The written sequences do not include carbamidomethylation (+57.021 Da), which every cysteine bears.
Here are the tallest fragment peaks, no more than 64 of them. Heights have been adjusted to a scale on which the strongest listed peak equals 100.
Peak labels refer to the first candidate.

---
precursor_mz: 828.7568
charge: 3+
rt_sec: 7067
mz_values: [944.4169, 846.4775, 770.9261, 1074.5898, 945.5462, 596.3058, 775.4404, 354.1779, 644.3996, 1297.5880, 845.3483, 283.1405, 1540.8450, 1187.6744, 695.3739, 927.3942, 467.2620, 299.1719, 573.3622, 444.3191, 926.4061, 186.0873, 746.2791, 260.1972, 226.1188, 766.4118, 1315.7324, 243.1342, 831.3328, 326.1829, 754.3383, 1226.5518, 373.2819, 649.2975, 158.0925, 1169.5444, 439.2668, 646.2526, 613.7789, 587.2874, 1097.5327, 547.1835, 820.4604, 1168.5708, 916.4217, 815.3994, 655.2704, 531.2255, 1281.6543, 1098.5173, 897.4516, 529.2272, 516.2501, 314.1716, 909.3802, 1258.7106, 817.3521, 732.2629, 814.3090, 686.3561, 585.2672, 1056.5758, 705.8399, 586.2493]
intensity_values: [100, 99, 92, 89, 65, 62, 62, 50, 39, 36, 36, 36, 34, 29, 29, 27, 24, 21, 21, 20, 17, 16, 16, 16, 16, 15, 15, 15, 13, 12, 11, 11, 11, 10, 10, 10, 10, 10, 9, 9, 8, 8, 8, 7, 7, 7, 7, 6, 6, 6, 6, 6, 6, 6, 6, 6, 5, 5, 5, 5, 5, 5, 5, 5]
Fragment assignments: {"y2+": 260.1972, "y3+": 373.2819, "y4+": 444.3191, "y5+": 573.3622, "y6+": 644.3996, "y7+": 775.4404, "y8+": 846.4775, "y9+": 945.5462, "y10+": 1074.5898, "y11+": 1187.6744, "y12+": 1258.7106, "y13+": 1315.7324, "y16+": 1540.8450, "y16++": 770.9261, "y17++": 820.4604, "b2+": 186.0873, "b3+": 299.1719, "b5+": 529.2272, "b6+": 586.2493, "b7+": 746.2791, "b8+": 845.3483, "b9+": 944.4169, "b13+": 1226.5518, "b14+": 1297.5880, "y10-H2O+": 1056.5758, "b9-H2O+": 926.4061, "b9-NH3+": 927.3942, "a2+": 158.0925, "a8+": 817.3521, "a9+": 916.4217, "internal-PGA": 226.1188, "internal-IE": 243.1342, "internal-PGAG": 283.1405, "internal-AIE": 314.1716, "internal-PGAGA": 354.1779, "internal-PGAGAI": 467.2620}
Matches: {"NAIDDGCVVPGAGAIEVAMAEALIK": "99%"}
PTMs: only the fixed ones
Molecular formula: C106H178N28O36S2
Precursor error: +3.4 ppm
Backbone bonds with an ion: 19 of 24
Protein match: T-complex protein 1 subunit zeta (Cct6a, G3I2M1)
Observed mass: 2483.249 Da
Order not shown by the fragments: N1-A2, P10-A12, I24-K25

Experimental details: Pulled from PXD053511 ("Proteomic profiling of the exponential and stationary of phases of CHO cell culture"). Origin (species): Cricetulus griseus. The enzyme used for digestion was trypsin. Instrument = Orbitrap Eclipse; fragmentation = HCD.